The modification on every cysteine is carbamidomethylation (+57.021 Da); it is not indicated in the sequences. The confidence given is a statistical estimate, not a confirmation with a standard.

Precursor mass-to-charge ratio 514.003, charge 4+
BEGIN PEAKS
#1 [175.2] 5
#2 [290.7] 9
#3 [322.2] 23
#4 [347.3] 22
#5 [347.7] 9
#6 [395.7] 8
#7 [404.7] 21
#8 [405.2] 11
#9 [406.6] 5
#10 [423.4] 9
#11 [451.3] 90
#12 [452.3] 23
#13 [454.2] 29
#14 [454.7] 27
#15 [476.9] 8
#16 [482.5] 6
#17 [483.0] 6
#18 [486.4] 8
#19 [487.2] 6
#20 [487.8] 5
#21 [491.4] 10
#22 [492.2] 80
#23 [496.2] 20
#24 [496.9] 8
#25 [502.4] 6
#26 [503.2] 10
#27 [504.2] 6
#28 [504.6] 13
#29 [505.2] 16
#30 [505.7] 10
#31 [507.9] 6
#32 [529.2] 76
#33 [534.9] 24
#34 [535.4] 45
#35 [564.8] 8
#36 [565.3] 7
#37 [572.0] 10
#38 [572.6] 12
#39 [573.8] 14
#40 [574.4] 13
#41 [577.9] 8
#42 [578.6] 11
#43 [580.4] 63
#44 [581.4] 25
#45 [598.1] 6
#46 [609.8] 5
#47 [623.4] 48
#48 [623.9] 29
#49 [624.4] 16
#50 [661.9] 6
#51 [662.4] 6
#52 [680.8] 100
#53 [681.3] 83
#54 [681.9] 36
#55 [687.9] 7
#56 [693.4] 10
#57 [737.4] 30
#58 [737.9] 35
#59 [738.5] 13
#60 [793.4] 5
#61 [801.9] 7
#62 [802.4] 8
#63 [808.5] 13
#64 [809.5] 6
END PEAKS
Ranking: {"AKVEVCKDESVDLEEFR": 0.90}
Modifications: only the fixed ones | Molecular formula: C87H141N23O32S | Intensity explained: 46% | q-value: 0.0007 | Residues the ladder does not order: A1-S10
Interpreted peaks: y1+ +R 175.2 | y2+ +F 322.2 | y3+ +E 451.3 | y4+ +E 580.4 | y4++ 290.7 | y5+ +L 693.4 | y5++ 347.3 | y6+ +D 808.5 | y6++ 404.7 | b10++ 573.8 | b11++ +V 623.4 | b12++ +D 680.8 | b13++ +L 737.4 | b13+++ 492.2 | b14++ +E 801.9 | b10-H2O++ 564.8 | y3+ isotope 452.3 | y4+ isotope 581.4 | y6+ isotope 809.5

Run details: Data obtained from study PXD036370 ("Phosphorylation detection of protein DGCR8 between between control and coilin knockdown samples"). Biological source: Homo sapiens. Recorded for this sample: material: DGCR8 protein gel band; genotype: control; extract: in-gel tryptic digest. Digest: trypsin. Fragmentation by CID; spectra measured on Orbitrap Fusion. Fragments were measured at unit resolution, so match them within 0.5 m/z.